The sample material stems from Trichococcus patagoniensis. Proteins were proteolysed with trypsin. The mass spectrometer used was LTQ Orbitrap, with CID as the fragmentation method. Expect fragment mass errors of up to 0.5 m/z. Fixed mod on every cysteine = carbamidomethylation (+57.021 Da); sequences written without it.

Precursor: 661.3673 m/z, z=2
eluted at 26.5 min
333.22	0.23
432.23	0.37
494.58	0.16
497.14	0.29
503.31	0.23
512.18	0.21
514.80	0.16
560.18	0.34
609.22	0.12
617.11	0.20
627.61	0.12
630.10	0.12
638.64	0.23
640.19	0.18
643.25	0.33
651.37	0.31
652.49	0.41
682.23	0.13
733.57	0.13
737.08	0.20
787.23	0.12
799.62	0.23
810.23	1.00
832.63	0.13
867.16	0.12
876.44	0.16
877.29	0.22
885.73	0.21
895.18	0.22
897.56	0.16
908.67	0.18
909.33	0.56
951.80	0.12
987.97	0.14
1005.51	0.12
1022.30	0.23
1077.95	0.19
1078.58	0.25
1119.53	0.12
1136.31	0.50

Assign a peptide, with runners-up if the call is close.
GKNLVGAFYQPK
Confidence: high

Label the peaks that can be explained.
810.23  y7
909.33  y8
1136.31  y10
652.49  precursor-H2O(2+)
1022.30  y9
512.18  b5
640.19  b7
682.23  y5
787.23  b8

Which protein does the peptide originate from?
3-dehydroquinate synthase (aroB, A0A2T5IN18), residues 151 to 162.